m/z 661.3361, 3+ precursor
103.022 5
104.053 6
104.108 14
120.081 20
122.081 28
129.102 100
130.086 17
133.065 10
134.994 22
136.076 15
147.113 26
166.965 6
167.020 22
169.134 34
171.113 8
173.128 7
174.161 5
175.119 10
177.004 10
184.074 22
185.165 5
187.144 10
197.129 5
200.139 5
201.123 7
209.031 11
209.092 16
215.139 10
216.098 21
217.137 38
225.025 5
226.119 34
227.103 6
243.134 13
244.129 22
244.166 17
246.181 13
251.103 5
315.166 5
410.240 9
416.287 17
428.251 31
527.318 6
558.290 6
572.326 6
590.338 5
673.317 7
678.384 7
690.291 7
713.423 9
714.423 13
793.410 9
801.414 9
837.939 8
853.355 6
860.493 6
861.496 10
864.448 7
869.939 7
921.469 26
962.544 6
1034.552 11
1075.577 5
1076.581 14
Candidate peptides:
* DKSQVDKM(+15.99)LGADFDGLVK (99%)
Mods: oxidation on M8; Chemical formula: C85H140N22O30S; Error: +1.9 ppm; Explained intensity: 41%; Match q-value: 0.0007; Measured neutral mass: 1980.986 Da
Fragment assignments:
  104.05 immonium M
  120.08 immonium F
  129.10 y1-H2O
  130.09 y1-NH3
  147.11 y1
  226.12 b2-H2O
  227.10 b2-NH3
  244.13 b2
  246.18 y2
  315.17 internal-SQV
  416.29 y4
  558.29 b5
  673.32 b6
  678.38 y6
  793.41 y7
  801.41 b7
  837.94 y16-CH4SO 2+
  864.45 y8
  869.94 y16 2+
  921.47 y9
  1034.55 y10
Probable co-eluting peptide: IMNTFSVVPSPK/2 at m/z 660.35, with y2 244.17, y4 428.25, y5 527.32, y7 713.42, y8 860.49, y10 1075.58

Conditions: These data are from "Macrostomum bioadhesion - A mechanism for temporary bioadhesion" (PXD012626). The origin of the sample is Macrostomum lignano. Sample conditions: strain: DV1. Enzymatic digestion was performed using trypsin. Instrument: Q Exactive, HCD.